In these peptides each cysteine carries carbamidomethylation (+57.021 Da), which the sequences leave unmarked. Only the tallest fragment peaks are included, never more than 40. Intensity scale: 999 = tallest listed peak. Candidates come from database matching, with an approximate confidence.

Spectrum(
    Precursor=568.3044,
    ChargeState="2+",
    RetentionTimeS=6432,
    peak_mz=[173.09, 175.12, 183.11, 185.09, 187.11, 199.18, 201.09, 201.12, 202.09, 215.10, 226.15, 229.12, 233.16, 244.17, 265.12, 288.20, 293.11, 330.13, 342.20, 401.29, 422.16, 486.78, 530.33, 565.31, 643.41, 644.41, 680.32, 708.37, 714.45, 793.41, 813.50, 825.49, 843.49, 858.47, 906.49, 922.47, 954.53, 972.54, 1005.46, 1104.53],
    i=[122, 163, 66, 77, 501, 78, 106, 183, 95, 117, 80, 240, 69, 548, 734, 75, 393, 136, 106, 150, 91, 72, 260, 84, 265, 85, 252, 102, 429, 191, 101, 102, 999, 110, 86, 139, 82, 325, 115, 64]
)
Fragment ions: 175.12 y1, 288.20 y2, 401.29 y3, 530.33 y4, 643.41 y5, 714.45 y6, 843.49 y7, 972.54 y8, 486.78 y8^2, 293.11 b2, 422.16 b3, 825.49 y7-H2O, 954.53 y8-H2O, 265.12 a2, 173.09 internal-EA-CO, 201.09 internal-EA, 330.13 internal-EEA
Rank 1: YEEALEILR
Estimated confidence: 0.99
Alternative assignments: none found
Mods: none
Monoisotopic mass: 1134.5921 Da
Precursor mass error: +1.9 ppm
Intensity explained: 56%
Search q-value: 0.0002
Organism: Aquifex aeolicus
Observed mass: 1134.594 Da
Specificity: one end was not made by the enzyme
Order not shown by the fragments: none

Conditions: Sample organism: Aquifex aeolicus. The sample: strain: VF5; material: cells; medium: SME mineral medium with thiosulfate under H2/CO2; time: late exponential phase; extract: total protein extract (5% SDS), S-Trap digestion. Digestion enzyme: trypsin. MS2 spectra: HCD, acquired on Q Exactive.